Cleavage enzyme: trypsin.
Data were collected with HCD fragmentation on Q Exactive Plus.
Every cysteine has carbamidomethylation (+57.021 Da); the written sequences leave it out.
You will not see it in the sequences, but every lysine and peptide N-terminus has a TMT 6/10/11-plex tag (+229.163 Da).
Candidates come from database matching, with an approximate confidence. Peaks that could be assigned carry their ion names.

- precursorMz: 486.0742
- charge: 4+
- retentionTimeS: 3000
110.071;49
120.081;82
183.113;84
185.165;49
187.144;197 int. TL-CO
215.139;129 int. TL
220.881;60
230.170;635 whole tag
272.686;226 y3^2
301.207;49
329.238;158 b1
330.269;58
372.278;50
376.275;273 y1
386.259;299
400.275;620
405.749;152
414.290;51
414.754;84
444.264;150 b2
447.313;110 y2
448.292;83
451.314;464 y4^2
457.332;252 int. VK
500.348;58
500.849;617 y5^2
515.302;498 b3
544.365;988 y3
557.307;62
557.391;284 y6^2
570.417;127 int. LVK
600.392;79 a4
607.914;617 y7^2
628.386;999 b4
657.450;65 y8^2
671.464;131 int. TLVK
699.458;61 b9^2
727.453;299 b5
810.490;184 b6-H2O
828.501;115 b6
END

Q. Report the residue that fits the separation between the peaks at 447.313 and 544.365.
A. The residue mass of proline (P) is 97.053, which matches the gap of 97.052.

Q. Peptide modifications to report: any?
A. No, nothing to report.

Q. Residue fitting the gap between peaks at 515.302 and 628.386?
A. The difference is 113.084, which corresponds to leucine or isoleucine (L/I), residue mass 113.084.

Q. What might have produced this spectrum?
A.
1. VDALVTLVKPAK [99%]

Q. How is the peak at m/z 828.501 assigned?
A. m/z 828.501 corresponds to b6, i.e. the first 6 residues (VDALVT), charge 1+.

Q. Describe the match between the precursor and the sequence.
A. Theoretical m/z = 486.0733, thus error = +1.8 ppm.

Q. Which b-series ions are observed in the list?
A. b1, b2, b3, b4, b5, b6 and b9.

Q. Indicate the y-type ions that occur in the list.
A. y1, y2, y3, y4, y5, y6, y7 and y8.